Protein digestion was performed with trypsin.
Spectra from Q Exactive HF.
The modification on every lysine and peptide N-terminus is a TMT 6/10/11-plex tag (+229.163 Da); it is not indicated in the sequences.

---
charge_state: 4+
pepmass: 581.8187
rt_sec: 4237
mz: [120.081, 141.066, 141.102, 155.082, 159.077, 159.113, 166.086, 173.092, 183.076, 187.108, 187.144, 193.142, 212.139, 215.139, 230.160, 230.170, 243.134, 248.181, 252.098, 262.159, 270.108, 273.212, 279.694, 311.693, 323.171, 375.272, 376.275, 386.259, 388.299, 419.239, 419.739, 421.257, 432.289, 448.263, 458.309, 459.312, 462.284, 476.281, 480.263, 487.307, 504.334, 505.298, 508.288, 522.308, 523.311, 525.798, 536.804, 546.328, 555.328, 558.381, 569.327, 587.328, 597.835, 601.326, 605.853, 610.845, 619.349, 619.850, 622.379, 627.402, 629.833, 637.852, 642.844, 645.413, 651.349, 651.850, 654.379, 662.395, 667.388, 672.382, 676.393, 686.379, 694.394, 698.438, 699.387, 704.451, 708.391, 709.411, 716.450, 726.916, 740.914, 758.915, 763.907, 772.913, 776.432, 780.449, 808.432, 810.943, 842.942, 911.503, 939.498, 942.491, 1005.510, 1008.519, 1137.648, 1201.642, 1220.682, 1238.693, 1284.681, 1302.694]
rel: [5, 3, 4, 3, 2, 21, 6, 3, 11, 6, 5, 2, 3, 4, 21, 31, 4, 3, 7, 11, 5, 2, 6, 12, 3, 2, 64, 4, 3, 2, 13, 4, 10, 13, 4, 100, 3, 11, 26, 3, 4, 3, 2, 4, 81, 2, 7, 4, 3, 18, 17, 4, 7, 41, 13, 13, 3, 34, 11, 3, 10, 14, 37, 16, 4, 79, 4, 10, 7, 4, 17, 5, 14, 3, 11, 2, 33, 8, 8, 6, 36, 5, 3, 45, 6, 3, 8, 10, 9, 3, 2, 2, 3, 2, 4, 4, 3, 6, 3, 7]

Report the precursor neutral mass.
First m/z − 1.00728, then × 4: 2323.246 Da.

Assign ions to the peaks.
459.31 y2-CH4SO | 523.31 y2 | 651.85 b9 2+ | 376.28 y1 | 772.91 b11 2+ | 601.33 b8 2+ | 642.84 b9-H2O 2+ | 708.39 b10 2+ | 230.17 whole tag | 480.26 b6 2+ | 159.11 int. SV-CO | 230.16 y2-CH4SO 2+ | 558.38 y3-CH4SO | 645.41 y4-CH4SO | 311.69 y3 2+ | 262.16 y2 2+ | 699.39 b10-H2O 2+ | 622.38 y3 | 842.94 b13-H2O 2+ | 709.41 y4 | 716.45 y5-CH4SO | 808.43 b12 2+ | 536.80 b7 2+ | 1302.69 b9 | 1238.69 b9-CH4SO | 279.69 y3-CH4SO 2+ | 187.11 int. SV | 187.14 int. TI-CO | 1137.65 b8-CH4SO | 243.13 int. IE | 1201.64 b8 | 215.14 int. TI | 1284.68 b9-H2O | 780.45 y5 | 763.91 b11-H2O 2+ | 505.30 y2-H2O | 141.07 int. AS-H2O | 942.49 b6-NH3 | 159.08 int. AS

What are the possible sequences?
TIRPM(+15.99)DIETIEASVM(+15.99)K (0.99)

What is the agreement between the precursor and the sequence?
theoretical_mz=581.8206; error=-3.3 ppm.

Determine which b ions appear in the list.
b6, b7, b8, b9, b10, b11 and b12.

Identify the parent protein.
Pyruvate dehydrogenase E1 component subunit beta (PDHB, A0A9L0THY9), residues 268 to 283; the same sequence is also encoded elsewhere (other genes: 1).

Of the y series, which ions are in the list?
y1, y2, y3, y4 and y5.